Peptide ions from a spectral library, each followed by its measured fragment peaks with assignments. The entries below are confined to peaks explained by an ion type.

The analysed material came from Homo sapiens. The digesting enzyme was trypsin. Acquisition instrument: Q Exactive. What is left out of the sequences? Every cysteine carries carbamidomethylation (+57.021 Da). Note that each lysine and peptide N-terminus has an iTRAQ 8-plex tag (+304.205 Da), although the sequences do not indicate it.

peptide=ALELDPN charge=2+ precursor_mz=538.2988
133.061 : 20 "y1+"; 213.087 : 32 "y2-NH3+"; 230.113 : 100 "y2+"; 305.209 : 22 "cleaved tag"; 376.245 : 40 "b1+";
489.328 : 19 "b2+"; 618.375 : 36 "b3+"; 846.479 : 20 "b5+"
Confidence: 0.95

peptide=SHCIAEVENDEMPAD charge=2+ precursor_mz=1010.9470
205.083 : 16 "y2+"; 302.134 : 100 "y3+"; 305.209 : 18 "cleaved tag"; 341.109 : 12 "int. END-H2O"; 359.120 : 11 "int. END";
392.240 : 18 "b1+"; 529.299 : 20 "b2+"; 551.287 : 18 "b7++"; 615.805 : 12 "b8++"; 689.333 : 25 "b3+";
730.341 : 16 "b10++"; 802.416 : 24 "b4+"; 873.450 : 20 "b5+"; 1002.498 : 33 "b6+"; 1101.553 : 11 "b7+"
Confidence: 0.99

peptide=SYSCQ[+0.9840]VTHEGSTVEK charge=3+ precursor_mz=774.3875
110.072 : 100 "H immonium"; 305.209 : 16 "cleaved tag"; 392.241 : 15 "b1+"; 451.315 : 34 "y1+"; 580.357 : 16 "y2+";
642.336 : 11 "b3+"; 679.424 : 10 "y3+"; 699.316 : 12 "b9++"; 802.366 : 10 "b4+"; 924.525 : 23 "y6+";
931.410 : 37 "b5+"; 1030.477 : 21 "b6+"; 1053.570 : 11 "y7+"; 1113.517 : 17 "b7-H2O+"; 1131.523 : 17 "b7+"
Confidence: 0.99